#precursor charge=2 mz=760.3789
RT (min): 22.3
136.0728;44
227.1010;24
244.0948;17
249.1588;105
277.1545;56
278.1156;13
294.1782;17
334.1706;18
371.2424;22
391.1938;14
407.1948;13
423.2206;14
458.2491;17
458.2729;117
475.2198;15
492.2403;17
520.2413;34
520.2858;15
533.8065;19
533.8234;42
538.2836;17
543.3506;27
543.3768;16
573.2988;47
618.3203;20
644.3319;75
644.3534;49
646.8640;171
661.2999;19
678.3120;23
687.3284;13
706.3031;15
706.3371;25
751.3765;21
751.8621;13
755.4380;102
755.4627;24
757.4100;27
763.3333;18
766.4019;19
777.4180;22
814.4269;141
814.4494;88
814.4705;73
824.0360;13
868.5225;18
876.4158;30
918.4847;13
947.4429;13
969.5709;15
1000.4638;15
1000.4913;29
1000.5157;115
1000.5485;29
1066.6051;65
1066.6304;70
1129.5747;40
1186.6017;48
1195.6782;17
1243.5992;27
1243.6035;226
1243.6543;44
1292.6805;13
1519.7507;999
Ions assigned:
imm(Y): 136.0728
internal GGE: 244.0948
a(2): 249.1588
b(2): 277.1545
b(3): 334.1706
y(3): 371.2424
b(4): 391.1938
y(4): 458.2729
y(9)-17^2+: 492.2403
b(5): 520.2413
y(5): 573.2988
y(6): 644.3319
a(6): 678.3120
b(6): 706.3031
parent-18^2+: 751.3765
parent-17^2+: 751.8621
y(7): 757.4100
b(7): 763.3333
y(8): 814.4494
b(8): 876.4158
b(9): 947.4429
y(9): 1000.5157
y(10): 1129.5747
y(11): 1186.6017
y(12): 1243.6035
parent: 1519.7507
Assignment: YLGGEWGLADSPVR
P(correct): 0.99
Modified residues: none
Formula: C69H102N18O21
Theoretical neutral mass: 1518.7467 Da
Precursor error: -2.3 ppm
Measured neutral mass: 1518.743 Da
Likely also present: DIPEPTIPDGVVIR [z=2] - y(7) 755.4380, b(7) 766.4019, y(8) 868.5225, y(9) 969.5709, y(10) 1066.6304, y(11) 1195.6782

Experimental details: The digesting enzyme was trypsin. Mass spectrometer: TripleTOF 5600.